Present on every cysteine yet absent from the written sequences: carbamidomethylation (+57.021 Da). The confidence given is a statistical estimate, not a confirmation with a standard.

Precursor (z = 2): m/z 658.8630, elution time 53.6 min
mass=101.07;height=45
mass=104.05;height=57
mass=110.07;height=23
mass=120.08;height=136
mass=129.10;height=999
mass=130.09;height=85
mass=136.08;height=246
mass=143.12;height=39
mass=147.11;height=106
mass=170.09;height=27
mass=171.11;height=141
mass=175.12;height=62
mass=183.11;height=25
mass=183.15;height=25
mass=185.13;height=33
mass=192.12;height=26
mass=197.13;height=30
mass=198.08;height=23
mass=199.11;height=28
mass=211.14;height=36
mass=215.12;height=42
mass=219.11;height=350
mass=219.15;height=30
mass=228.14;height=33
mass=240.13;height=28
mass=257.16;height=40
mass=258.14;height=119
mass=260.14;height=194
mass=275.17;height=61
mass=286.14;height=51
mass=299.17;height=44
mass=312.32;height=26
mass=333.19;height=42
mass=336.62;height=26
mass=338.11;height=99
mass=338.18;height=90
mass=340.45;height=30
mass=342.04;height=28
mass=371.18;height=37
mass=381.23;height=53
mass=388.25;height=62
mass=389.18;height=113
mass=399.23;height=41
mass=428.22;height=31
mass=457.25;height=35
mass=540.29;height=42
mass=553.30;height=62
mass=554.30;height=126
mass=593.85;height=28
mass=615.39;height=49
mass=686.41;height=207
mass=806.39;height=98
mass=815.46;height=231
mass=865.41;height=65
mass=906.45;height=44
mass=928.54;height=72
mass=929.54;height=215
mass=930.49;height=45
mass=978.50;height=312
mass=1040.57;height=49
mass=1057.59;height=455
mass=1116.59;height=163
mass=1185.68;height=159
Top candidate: MKELEANLLQK [99%]
Modified residues: none | Elemental formula: C57H101N15O18S | Calculated mass: 1315.7170 Da | Explained intensity: 51% | Cleavages seen: 9 of 10 | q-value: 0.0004 | Taxon: Drosophila melanogaster | Order not shown by the fragments: N7-L8
Annotation:
129.10: y1-H2O
1057.59: y9
815.46: y7
686.41: y6
260.14: b2
1185.68: y10
258.14: y2-NH3
389.18: b3
147.11: y1
130.09: y1-NH3
928.54: y8
388.25: y3
275.17: y2
104.05: M immonium
615.39: y5
1040.57: y9-NH3
101.07: Q immonium
299.17: internal ANL
399.23: y7-H2O++
257.16: y2-H2O
371.18: b3-H2O

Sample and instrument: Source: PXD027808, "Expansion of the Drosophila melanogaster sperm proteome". The sample was prepared from Drosophila melanogaster. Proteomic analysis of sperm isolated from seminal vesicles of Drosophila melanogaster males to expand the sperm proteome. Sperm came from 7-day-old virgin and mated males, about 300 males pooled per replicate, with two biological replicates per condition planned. The sample: strain: w1118; material: sperm from seminal vesicles; time: 7 days old; medium: cornmeal medium. The digesting enzyme was trypsin. Acquisition instrument: Q Exactive.